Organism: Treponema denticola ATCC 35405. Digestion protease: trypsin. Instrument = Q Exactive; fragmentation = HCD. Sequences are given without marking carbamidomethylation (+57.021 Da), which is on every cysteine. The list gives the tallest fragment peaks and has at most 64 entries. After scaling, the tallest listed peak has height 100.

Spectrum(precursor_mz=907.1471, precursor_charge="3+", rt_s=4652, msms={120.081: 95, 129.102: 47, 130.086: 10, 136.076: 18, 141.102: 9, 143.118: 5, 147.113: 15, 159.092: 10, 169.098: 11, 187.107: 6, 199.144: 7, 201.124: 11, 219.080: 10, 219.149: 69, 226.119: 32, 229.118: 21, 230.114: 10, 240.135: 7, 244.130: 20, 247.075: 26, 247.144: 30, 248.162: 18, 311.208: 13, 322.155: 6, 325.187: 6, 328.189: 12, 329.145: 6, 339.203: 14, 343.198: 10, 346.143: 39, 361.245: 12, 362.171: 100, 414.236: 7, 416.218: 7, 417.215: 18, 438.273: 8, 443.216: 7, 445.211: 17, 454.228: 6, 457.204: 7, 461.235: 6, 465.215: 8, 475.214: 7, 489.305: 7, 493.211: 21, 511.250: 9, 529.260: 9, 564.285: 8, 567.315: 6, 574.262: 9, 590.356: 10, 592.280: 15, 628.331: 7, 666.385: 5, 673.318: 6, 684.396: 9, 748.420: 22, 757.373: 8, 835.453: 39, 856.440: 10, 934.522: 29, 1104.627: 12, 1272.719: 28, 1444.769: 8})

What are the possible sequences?
FVDMVVEVDKIGDPAGIVSGTTQITK (prob. 99%)

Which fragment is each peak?
immonium F	120.081
y1-H2O+	129.102
y1-NH3+	130.086
internal PA-CO	141.102
y1+	147.113
internal PA	169.098
internal VS	187.107
internal VV	199.144
internal VE-CO	201.124
internal DM-CO	219.080
a2+	219.149
internal PAG	226.119
internal VE	229.118
internal TQ	230.114
internal DK	244.130
internal DM	247.075
b2+	247.144
y2+	248.162
internal VVE	328.189
internal PAGI	339.203
internal VDK	343.198
internal VDM	346.143
y3+	361.245
b3+	362.171
internal DKIG	414.236
internal PAGIV	438.273
internal VEVD	443.216
internal VDMV	445.211
a4+	465.215
y4+	489.305
b4+	493.211
a5+	564.285
y5+	590.356
b5+	592.280
y7+	748.420
y8+	835.453
y9+	934.522
y11+	1104.627
y13+	1272.719
y15+	1444.769

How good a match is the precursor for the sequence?
The calculated m/z equals 907.1456; accordingly, the error equals +1.6 ppm.